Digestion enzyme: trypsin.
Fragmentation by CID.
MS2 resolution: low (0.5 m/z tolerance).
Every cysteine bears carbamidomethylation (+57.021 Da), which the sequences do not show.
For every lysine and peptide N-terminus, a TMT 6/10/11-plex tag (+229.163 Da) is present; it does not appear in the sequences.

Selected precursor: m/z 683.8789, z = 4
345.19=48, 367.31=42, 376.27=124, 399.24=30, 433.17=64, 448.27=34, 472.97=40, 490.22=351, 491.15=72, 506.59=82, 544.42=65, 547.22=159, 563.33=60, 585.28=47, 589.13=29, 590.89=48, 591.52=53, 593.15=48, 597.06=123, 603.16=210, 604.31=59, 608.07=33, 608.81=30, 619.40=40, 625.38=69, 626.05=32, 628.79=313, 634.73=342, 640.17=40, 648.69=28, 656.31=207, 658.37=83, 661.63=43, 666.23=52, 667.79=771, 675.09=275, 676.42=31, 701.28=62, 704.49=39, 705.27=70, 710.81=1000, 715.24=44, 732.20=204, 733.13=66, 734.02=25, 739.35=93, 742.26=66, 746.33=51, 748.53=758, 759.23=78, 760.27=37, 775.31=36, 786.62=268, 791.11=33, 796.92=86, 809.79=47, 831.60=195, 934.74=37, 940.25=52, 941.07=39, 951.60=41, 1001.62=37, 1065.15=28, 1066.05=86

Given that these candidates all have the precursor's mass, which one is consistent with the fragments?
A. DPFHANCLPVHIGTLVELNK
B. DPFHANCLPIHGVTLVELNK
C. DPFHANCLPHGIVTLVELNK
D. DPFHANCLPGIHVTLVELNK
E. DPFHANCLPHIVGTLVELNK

The peptide is DPFHANCLPVHIGTLVELNK (A). Matched ions (b and y): 27 for A, 23 for B, 24 for C, 23 for D and 25 for E.

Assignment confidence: 99%
What each peak is: 345.19 (b1) | 376.27 (y1) | 490.22 (y2) | 491.15 (y2 M+1) | 506.59 (b11^3) | 585.28 (y3-H2O) | 589.13 (b3) | 597.06 (b14^3) | 603.16 (y3) | 604.31 (y3 M+1) | 634.73 (b15^3) | 667.79 (b16^3 or y10-H2O^2) | 710.81 (b17^3) | 732.20 (y4) | 733.13 (y4 M+1) | 748.53 (b18^3) | 786.62 (b19^3) | 796.92 (y19^3) | 831.60 (y13^2 or y5) | 1066.05 (b17^2)